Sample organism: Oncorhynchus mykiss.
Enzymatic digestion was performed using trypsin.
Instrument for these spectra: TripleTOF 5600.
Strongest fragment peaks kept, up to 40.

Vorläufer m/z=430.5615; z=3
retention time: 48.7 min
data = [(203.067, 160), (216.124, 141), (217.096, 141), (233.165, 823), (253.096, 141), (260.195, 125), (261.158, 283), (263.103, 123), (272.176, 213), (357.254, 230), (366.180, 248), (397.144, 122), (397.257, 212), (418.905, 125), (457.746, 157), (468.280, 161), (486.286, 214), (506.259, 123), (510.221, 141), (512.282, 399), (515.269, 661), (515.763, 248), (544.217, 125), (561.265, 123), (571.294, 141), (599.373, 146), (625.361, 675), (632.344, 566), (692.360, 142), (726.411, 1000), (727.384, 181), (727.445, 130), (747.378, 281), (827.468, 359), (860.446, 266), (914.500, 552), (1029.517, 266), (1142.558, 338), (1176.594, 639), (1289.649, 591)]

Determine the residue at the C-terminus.
It is lysine (K).

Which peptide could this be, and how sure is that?
  LFDSTTLDHIK, probability 0.99

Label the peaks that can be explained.
726.411 -> y6; 233.165 -> a2; 625.361 -> y5; 515.269 -> y9(2+); 1176.594 -> y10; 914.500 -> y8; 512.282 -> y4; 827.468 -> y7; 261.158 -> b2; 1029.517 -> y9; 397.257 -> y3; 203.067 -> int. DS; 457.746 -> y8(2+); 260.195 -> y2; 263.103 -> int. FD; 506.259 -> y9-H2O(2+)

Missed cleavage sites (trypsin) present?
Zero.

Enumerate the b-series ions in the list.
b2.